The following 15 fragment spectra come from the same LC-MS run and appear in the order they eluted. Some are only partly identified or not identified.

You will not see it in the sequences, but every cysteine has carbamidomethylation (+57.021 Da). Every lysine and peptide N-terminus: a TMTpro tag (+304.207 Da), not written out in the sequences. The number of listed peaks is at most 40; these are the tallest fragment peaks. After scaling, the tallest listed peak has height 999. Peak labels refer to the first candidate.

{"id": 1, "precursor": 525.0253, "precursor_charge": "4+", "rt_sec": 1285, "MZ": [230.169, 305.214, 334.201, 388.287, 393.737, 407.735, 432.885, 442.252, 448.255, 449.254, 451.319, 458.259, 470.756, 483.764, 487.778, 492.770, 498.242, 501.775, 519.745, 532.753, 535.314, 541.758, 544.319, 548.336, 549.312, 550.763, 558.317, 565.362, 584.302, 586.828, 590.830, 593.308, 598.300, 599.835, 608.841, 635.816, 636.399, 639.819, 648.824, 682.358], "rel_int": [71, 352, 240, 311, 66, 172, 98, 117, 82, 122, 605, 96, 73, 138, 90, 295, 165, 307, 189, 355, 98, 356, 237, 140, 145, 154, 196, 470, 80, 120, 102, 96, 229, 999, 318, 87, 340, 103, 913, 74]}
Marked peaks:
451.319,y1
565.362,y2
636.399,y3
550.763,b6^2
548.336,y2-NH3
334.201,b3-H3PO4^2
407.735,b4-H3PO4^2
458.259,b5-H3PO4^2
498.242,b5-H2O^2
501.775,b6-H3PO4^2
541.758,b6-H2O^2
558.317,b7-H3PO4^2
598.300,b7-H2O^2
608.841,b8-H3PO4^2
648.824,b8-H2O^2
682.358,b9-H3PO4^2
305.214,whole tag
Best match: RHS[Phospho]FTSLTM[Oxidation]ANK - near certain, 98%
Bonds covered: 4 of 11
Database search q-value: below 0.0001
Order not shown by the fragments: R1-S6, L7-M9

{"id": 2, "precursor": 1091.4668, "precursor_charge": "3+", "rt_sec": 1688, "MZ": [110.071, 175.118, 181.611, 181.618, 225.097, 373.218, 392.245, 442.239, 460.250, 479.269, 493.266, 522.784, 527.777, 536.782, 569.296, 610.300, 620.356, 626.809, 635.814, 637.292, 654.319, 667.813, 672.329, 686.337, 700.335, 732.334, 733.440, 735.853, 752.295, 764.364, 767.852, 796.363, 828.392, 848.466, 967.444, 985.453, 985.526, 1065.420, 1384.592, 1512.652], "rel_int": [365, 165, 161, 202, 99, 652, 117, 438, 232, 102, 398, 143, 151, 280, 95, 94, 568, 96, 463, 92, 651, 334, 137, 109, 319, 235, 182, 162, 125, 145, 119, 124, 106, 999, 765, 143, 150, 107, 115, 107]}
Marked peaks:
175.118,y1
373.218,y3
752.295,y6
1065.420,y9
392.245,b1
620.356,b3
733.440,b4
848.466,b5
985.526,b6
493.266,b6^2
536.782,b7^2
610.300,b8^2
667.813,b9^2
732.334,b10^2
767.852,b11^2
796.363,b12^2
442.239,y4-H3PO4
654.319,y6-H3PO4
967.444,y9-H3PO4
1384.592,y13-H3PO4
1512.652,y15-H3PO4
527.777,b7-H2O^2
225.097,int HS
110.071,H immonium
Best match: SLDLDHSM[Oxidation]DEAGAGASNSEPSEPDS[Phospho]PTR - near certain, 98%
Bonds covered: 15 of 27
Order not shown by the fragments: L2-D3, A13-E19, P20-E22, P23-S25, P26-T27

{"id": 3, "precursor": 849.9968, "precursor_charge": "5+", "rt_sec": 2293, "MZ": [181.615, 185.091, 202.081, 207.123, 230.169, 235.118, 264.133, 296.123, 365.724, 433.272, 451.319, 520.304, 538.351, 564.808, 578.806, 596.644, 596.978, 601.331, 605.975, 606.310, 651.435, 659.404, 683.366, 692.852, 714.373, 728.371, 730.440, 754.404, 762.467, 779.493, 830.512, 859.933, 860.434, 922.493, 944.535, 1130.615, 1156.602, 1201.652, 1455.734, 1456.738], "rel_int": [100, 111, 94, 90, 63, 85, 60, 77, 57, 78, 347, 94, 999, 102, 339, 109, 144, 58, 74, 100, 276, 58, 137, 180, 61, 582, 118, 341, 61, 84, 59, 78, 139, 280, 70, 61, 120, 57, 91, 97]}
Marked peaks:
451.319,y1
538.351,y2
651.435,y3
779.493,y4
433.272,b1
520.304,b2
683.366,b3
754.404,b4
922.493,b6
1156.602,b8
578.806,b8^2
692.852,b10^2
1455.734,b11
728.371,b11^2
762.467,y4-NH3
859.933,b14-H3PO4^2
185.091,int PS
202.081,int NS
207.123,int PH-CO
235.118,int PH
860.434,b14-H3PO4^2 iso1
1456.738,b11 iso1
Best match: QSYAPAPHPMAPPS[Phospho]PSTNSSSNNSSNNSSGEQLSK - toss-up, 60%

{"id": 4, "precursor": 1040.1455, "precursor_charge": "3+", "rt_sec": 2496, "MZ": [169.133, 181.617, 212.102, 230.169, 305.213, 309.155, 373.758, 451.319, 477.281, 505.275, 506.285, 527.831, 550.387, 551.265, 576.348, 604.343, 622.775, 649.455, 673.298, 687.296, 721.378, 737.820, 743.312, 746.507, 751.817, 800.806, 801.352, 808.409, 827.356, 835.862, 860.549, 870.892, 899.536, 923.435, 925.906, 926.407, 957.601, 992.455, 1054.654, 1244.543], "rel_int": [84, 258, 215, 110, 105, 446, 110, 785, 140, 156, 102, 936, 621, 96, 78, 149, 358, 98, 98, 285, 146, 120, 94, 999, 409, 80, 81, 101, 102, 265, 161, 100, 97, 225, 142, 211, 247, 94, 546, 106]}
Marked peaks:
451.319,y1
550.387,y2
649.455,y3
746.507,y4
373.758,y4^2
860.549,y5
957.601,y6
1054.654,y7
527.831,y7^2
506.285,b2
721.378,b4
808.409,b5
923.435,b6
800.806,b11^2
992.455,b7-H3PO4
1244.543,b9-H3PO4
622.775,b9-H3PO4^2
687.296,b10-H3PO4^2
751.817,b11-H3PO4^2
801.352,b12-H3PO4^2
212.102,int PN
309.155,int PPN
505.275,int PPNPV
604.343,int PPNPVV
305.213,whole tag
Best match: SNSQSDS[Phospho]HDEEVS[Phospho]PTPPNPVVK - toss-up, 50% / SNSQSDS[Phospho]HDEEVSPT[Phospho]PPNPVVK - toss-up, 45%
These differ only in where the modification sits.

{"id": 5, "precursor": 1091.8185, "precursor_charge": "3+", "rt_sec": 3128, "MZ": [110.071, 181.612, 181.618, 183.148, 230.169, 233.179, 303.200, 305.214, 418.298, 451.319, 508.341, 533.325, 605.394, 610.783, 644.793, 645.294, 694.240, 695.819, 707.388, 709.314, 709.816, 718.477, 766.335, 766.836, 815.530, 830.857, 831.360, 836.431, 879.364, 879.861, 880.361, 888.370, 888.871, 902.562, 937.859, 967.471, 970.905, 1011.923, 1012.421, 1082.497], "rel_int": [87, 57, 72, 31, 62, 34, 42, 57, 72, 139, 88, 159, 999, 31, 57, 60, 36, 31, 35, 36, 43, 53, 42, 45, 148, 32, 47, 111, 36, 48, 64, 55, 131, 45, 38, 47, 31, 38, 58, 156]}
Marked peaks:
451.319,y1
508.341,y2
605.394,y3
303.200,y3^2
718.477,y4
815.530,y5
902.562,y6
418.298,b1
533.325,b2
707.388,b4
836.431,b5
967.471,b6
1082.497,b7
644.793,b9-H3PO4^2
709.314,b10-H3PO4^2
766.335,b11-H3PO4^2
830.857,b12-H3PO4^2
888.370,b13-H3PO4^2
110.071,H immonium
305.214,whole tag
645.294,b9-H3PO4^2 iso1
709.816,b10-H3PO4^2 iso1
766.836,b11-H3PO4^2 iso1
831.360,b12-H3PO4^2 iso1
Best match: LDSSEMDHS[Phospho]ENEDYTM[Oxidation]SSPLPGK - near certain, 99%
Bonds covered: 12 of 22
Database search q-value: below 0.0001
Order not shown by the fragments: H8-S17

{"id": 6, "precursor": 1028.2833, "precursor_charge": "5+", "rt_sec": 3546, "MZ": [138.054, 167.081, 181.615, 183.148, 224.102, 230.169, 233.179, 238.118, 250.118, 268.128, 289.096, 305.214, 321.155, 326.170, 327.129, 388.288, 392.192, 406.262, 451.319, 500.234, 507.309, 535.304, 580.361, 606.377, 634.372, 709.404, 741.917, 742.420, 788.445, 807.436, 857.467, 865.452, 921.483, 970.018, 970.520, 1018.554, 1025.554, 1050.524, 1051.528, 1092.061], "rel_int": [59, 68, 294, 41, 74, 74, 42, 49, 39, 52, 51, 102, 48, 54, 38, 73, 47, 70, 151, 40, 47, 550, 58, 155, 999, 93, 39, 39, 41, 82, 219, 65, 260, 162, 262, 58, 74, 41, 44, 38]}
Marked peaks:
451.319,y1
580.361,y2
709.404,y3
921.483,y5
1050.524,y6
741.917,y7^2
807.436,y8^2
970.018,y11^2
406.262,b1
535.304,b2
634.372,b3
788.445,b5
857.467,b6-H3PO4
1025.554,b8-H3PO4
507.309,a2
606.377,a3
289.096,int CQ
326.170,int EVP
500.234,int PSTVD
1018.554,int PLDMKE
305.214,whole tag
742.420,y7^2 iso1
970.520,y11^2 iso1
1051.528,y6 iso1
Best match: TEVPGS[Phospho]PAGTEGNCQEATGPSTVDTQNEPLDMKEPDEEK - very likely, 85%
Bonds covered: 12 of 38
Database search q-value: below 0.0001
Order not shown by the fragments: P4-G5, S6-E28, P29-D31, P35-D36

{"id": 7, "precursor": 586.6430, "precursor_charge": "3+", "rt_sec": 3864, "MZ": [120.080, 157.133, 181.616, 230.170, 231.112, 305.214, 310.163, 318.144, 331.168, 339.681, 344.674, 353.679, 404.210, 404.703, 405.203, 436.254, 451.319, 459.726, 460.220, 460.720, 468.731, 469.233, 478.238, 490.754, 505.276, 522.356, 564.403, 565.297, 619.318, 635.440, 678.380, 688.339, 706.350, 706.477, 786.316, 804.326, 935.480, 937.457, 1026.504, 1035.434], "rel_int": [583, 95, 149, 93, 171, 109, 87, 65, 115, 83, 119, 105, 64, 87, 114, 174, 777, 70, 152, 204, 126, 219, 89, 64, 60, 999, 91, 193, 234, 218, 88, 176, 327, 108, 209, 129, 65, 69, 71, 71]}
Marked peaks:
451.319,y1
522.356,y2
635.440,y3
706.477,y4
436.254,b1
804.326,b4
505.276,b2-H3PO4
619.318,b3-H3PO4
706.350,b4-H3PO4
786.316,b4-H2O
120.080,F immonium
305.214,whole tag
Best match: MS[Phospho]NSFTAIAK - near certain, 99%
Bonds covered: 6 of 9
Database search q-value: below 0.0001
Order not shown by the fragments: S2-S4, F5-T6

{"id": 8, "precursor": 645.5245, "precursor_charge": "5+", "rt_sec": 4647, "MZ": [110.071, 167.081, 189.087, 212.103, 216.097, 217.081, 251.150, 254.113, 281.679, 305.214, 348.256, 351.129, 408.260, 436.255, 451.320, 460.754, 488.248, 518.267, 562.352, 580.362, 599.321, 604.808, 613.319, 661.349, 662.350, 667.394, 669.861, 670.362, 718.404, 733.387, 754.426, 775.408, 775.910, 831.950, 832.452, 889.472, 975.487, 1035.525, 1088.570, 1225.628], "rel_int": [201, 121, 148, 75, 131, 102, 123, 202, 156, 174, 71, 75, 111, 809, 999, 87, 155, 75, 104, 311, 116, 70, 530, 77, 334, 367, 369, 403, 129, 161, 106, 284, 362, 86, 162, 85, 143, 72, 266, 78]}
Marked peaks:
451.320,y1
580.362,y2
667.394,y3
754.426,y4
436.255,b1
662.350,b3
733.387,b4
975.487,b6
1088.570,b7
1225.628,b8
613.319,b8^2
669.861,b9^2
775.408,b11^2
831.950,b12^2
562.352,y2-H2O
281.679,y2-H2O^2
460.754,y6-H3PO4^2
1035.525,y7-H3PO4
518.267,y7-H3PO4^2
604.808,b8-NH3^2
661.349,b9-NH3^2
408.260,a1
189.087,int SE-CO
212.103,int PN
216.097,int SQ
217.081,int SE
251.150,int LH
110.071,H immonium
305.214,whole tag
670.362,b9^2 iso1
775.910,b11^2 iso1
832.452,b12^2 iso1
Best match: MPEANQLHLPNLNSQVDS[Phospho]PSSEK - near certain, 98%
Bonds covered: 13 of 22
Order not shown by the fragments: P2-E3, N5-Q6, P10-N11, N13-P19

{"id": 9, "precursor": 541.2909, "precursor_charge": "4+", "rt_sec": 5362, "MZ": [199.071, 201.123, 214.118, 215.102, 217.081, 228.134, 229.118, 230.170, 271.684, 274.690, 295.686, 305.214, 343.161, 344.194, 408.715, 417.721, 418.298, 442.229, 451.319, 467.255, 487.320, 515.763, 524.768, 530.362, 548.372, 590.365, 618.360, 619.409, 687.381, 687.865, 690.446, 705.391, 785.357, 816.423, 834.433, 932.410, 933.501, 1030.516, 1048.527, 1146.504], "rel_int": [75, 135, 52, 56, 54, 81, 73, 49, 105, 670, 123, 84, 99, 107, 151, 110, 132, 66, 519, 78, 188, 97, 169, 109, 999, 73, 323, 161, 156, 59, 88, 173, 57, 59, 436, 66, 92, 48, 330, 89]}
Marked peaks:
451.319,y1
548.372,y2
274.690,y2^2
619.409,y3
690.446,y4
418.298,b1
932.410,b5
1146.504,b7
530.362,y2-H2O
487.320,b2-H3PO4
618.360,b3-H3PO4
705.391,b4-H3PO4
785.357,b4-H2O
834.433,b5-H3PO4
933.501,b6-H3PO4
1048.527,b7-H3PO4
199.071,int SE-H2O
201.123,int EV-CO
214.118,int NV
215.102,int VD
217.081,int SE
228.134,int LN
229.118,int EV
343.161,int DLN
442.229,int VDLN
305.214,whole tag
Best match: IS[Phospho]MSEVDLNVAAPK - very likely, 95%
Bonds covered: 7 of 13
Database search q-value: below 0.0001
Order not shown by the fragments: S2-E5, V6-D7, L8-V10

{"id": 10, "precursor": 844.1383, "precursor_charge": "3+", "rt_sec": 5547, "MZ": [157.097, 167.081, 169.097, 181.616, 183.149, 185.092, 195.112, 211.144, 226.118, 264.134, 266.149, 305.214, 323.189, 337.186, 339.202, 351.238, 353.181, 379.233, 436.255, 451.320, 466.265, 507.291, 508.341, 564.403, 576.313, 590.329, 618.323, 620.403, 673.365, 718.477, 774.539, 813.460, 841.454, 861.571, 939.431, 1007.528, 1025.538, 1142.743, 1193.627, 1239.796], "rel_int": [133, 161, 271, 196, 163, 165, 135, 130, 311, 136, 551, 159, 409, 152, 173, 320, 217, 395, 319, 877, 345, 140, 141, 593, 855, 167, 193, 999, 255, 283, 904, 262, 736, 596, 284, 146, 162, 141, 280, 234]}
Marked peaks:
451.320,y1
564.403,y2
774.539,y4
861.571,y5
1142.743,y8
1239.796,y9
620.403,y9^2
436.255,b1
507.291,b2
939.431,b6
576.313,b3-H3PO4
673.365,b4-H3PO4
841.454,b6-H3PO4
1025.538,b8-H3PO4
1193.627,b10-H3PO4
157.097,int PS-CO
167.081,int PS-H2O
169.097,int PA
183.149,int PI-CO
185.092,int PS
195.112,int PP
211.144,int PI
266.149,int PPA
337.186,int APPA
353.181,int PAPS
379.233,int PPAI
466.265,int PPAIS
305.214,whole tag
Best match: MAS[Phospho]PPAPSPAPPAISPIIK - near certain, 99%
Bonds covered: 9 of 18
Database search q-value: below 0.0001
Order not shown by the fragments: S3-A6, P7-A10, P12-I14, P16-I17

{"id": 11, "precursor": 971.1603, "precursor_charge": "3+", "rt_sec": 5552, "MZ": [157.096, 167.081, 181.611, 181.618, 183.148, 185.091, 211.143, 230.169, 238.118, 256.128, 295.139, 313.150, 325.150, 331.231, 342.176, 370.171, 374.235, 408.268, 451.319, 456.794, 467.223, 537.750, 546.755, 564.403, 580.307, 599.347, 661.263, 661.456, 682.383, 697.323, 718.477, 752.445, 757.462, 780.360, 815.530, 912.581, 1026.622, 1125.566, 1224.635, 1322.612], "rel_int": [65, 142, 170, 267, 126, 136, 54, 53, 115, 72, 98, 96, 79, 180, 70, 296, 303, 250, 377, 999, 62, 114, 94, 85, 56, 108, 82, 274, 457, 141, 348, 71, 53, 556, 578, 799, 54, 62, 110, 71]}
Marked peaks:
451.319,y1
564.403,y2
661.456,y3
331.231,y3^2
718.477,y4
815.530,y5
408.268,y5^2
912.581,y6
456.794,y6^2
1026.622,y7
697.323,b3
599.347,b3-H3PO4
780.360,b4-H3PO4
1322.612,b9-H3PO4
157.096,int PS-CO
167.081,int PS-H2O
183.148,int PL-CO
185.091,int PS
211.143,int PL
238.118,int PSA-H2O
256.128,int PSA
295.139,int PSQ-H2O
313.150,int PSQ
370.171,int PSAN
467.223,int PSANP
580.307,int PLPSAN
Best match: S[Phospho]PQT[Phospho]PSQMVPLPSANPPGPLK - very likely, 95%
Bonds covered: 8 of 20
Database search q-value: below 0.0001
Order not shown by the fragments: S1-Q3, T4-A14

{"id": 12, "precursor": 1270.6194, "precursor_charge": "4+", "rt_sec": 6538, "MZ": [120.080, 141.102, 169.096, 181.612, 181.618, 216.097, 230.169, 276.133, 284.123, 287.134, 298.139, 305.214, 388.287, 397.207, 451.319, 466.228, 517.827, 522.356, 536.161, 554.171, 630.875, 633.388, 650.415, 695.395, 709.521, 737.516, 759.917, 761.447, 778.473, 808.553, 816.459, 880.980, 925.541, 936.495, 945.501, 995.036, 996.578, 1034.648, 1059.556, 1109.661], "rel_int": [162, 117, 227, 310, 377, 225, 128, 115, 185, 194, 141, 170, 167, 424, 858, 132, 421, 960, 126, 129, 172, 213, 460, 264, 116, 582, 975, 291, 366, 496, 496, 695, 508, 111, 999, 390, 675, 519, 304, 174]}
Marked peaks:
451.319,y1
522.356,y2
650.415,y3
778.473,y4
925.541,y5
996.578,y6
1109.661,y7
737.516,b1
808.553,b2
1034.648,b4
517.827,b4^2
630.875,b6^2
695.395,b7^2
759.917,b8^2
816.459,b9^2
880.980,b10^2
945.501,b11^2
995.036,b12^2
1059.556,b13^2
633.388,y3-NH3
761.447,y4-NH3
936.495,b11-H2O^2
709.521,a1
141.102,int AP-CO
169.096,int AP
276.133,int FQ
284.123,int DPA
298.139,int APE
397.207,int DPAL
120.080,F immonium
305.214,whole tag
Best match: KAPEPEEEIEEVEESEDEGEDPALDSLS[Phospho]QAIAFQQAK - long shot, 35% / KAPEPEEEIEEVEES[Phospho]EDEGEDPALDSLSQAIAFQQAK - long shot, 35% / KAPEPEEEIEEVEESEDEGEDPALDS[Phospho]LSQAIAFQQAK - long shot, 30%
These differ only in where the modification sits.

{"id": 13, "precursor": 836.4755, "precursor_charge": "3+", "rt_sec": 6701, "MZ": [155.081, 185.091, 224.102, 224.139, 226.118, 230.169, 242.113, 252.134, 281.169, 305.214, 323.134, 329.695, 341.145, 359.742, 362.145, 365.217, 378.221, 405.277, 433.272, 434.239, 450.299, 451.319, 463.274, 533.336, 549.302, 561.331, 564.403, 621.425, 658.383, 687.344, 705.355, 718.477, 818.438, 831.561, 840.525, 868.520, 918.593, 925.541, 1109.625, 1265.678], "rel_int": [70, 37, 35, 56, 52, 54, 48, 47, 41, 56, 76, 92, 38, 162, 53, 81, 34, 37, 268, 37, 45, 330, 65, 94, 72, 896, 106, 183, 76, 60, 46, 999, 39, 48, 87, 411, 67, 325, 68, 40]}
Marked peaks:
451.319,y1
564.403,y2
621.425,y3
718.477,y4
359.742,y4^2
831.561,y5
918.593,y6
433.272,b1
561.331,b2
658.383,b3
868.520,b5
925.541,b6
1109.625,b8
1265.678,b10-H3PO4
405.277,a1
533.336,a2
840.525,a5
155.081,int GP
185.091,int PS
224.102,int GPS-H2O
226.118,int QP
242.113,int GPS
365.217,int PPLG
549.302,int PPLGPS
305.214,whole tag
Best match: QQPPLGPSSS[Phospho]LLSLPGLK - toss-up, 50% / QQPPLGPSS[Phospho]SLLSLPGLK - toss-up, 40%
These differ only in where the modification sits.

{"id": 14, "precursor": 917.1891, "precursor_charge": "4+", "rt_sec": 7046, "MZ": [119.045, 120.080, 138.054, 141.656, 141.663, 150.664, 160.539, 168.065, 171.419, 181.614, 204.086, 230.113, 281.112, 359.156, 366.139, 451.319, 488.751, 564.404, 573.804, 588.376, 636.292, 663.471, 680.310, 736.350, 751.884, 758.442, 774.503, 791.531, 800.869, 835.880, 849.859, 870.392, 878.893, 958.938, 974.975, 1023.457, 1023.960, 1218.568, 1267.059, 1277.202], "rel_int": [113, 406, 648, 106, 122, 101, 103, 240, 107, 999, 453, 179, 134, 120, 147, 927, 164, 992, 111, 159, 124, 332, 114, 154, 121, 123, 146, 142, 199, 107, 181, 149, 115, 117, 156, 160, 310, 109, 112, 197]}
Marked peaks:
451.319,y1
564.404,y2
663.471,y3
791.531,y4
849.859,b11^2
774.503,y4-NH3
758.442,b4-H3PO4
636.292,b8-H3PO4^2
736.350,b10-H3PO4^2
800.869,b11-H3PO4^2
958.938,b15-H3PO4^2
1023.457,b16-H3PO4^2
1267.059,b20-H3PO4^2
230.113,int SAA
359.156,int ETQ
1023.960,b16-H3PO4^2 iso1
Best match: RDS[Phospho]ICS[Phospho]SVSLESSAAETQEEMLQVLK - long shot, 35% / RDS[Phospho]ICSS[Phospho]VSLESSAAETQEEMLQVLK - long shot, 35% / RDSICS[Phospho]S[Phospho]VSLESSAAETQEEMLQVLK - long shot, 15%
These differ only in where the modification sits.

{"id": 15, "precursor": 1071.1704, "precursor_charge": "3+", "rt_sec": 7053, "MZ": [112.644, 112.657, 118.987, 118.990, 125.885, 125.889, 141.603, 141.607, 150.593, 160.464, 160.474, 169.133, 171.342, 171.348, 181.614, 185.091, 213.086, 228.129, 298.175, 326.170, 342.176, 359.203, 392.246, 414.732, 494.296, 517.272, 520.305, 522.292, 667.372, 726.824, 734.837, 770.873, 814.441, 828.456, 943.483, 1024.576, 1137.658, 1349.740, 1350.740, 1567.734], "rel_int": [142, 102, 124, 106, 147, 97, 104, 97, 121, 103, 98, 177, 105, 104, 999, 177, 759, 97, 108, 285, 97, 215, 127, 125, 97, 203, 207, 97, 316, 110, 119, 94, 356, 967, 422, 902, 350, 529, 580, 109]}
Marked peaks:
359.203,y3
517.272,y5
828.456,y8
414.732,y8^2
1024.576,y10
1137.658,y11
1349.740,y13
392.246,b1
520.305,b2
667.372,b3
814.441,b4
943.483,b5
342.176,y3-NH3
185.091,int PS
213.086,int PD
298.175,int VPT
326.170,int PDL
522.292,int PDLPV
1350.740,y13 iso1
Best match: SQFFEQGS[Phospho]SDS[Phospho]VVPDLPVPTISAPSR - long shot, 35% / SQFFEQGS[Phospho]S[Phospho]DSVVPDLPVPTISAPSR - long shot, 30% / SQFFEQGSS[Phospho]DS[Phospho]VVPDLPVPTISAPSR - long shot, 25%
These differ only in where the modification sits.

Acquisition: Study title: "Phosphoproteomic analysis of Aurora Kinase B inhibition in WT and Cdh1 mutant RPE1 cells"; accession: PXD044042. The biological material was derived from Homo sapiens. The sample: strain: RPE1; material: cells; tmt mix: wild type and Cdh1 mutant, barasertib and untreated. Proteins were cut into peptides with trypsin. Instrument used: Orbitrap Eclipse. Fragmentation used: HCD.